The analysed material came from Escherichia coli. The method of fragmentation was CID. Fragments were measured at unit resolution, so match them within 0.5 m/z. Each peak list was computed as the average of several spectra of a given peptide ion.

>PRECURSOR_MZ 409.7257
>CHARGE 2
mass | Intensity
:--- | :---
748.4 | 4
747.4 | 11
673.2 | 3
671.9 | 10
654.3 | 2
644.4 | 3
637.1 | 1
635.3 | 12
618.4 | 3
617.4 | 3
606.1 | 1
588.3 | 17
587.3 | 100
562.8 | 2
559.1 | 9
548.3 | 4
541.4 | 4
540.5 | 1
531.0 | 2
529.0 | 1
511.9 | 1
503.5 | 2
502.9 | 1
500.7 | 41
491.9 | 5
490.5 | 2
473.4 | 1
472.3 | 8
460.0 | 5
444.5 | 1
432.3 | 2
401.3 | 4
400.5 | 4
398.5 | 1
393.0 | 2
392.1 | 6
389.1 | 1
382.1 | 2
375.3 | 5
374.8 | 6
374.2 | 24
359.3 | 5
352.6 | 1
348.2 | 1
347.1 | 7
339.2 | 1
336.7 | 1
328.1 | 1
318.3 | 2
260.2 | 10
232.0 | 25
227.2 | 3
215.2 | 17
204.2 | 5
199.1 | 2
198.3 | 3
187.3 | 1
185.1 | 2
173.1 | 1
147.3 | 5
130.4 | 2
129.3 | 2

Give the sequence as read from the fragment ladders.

The precursor ion at m/z 409.7257 carries charge 2+, so its neutral mass is 817.437 Da.

y ions, from the C-terminus, starting at water plus a proton (19.018):
y2 260.2: +241.2 = maybe K/Q + L/I; order not shown
y3 359.3: +99.1 = V
y4 472.3: +113.0 = L/I
y5 587.3: +115.0 = D
y ion 747.4: +160.1 = maybe C + G; order not shown
Step from the last y ion to MH+: 71.0 = A

b ladder (N-terminus first), start = proton (1.007):
b2 232.0: +231.0 = maybe C + K/Q; order not shown
b3 347.1: +115.1 = D
b4 460.0: +112.9 = L/I
b5 559.1: +99.1 = V
The last b ion falls 241.3 short of MH+ minus water, which corresponds to maybe K/Q + L/I; order not shown

Together the steps give A(160.1 Da)DLV(241.2 Da), with each open stretch written as its mass. Read L as L or I.

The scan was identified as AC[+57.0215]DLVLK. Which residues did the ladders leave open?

160.1 = C[+57.0215] (calculated 160.031)
241.2 = LK (calculated 241.179)
Calculated mass 817.437 Da; observed 817.437 Da.

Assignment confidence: 99%
Fragment annotation:
* 232.0 = b(2)
* 260.2 = y(2)
* 347.1 = b(3)
* 359.3 = y(3)
* 374.2 = y(6)(2+)
* 460.0 = b(4)
* 472.3 = y(4)
* 473.4 = y(4) isotope
* 559.1 = b(5)
* 587.3 = y(5)
* 588.3 = y(5) isotope
* 654.3 = b(6)-H2O
* 747.4 = y(6)
* 748.4 = y(6) isotope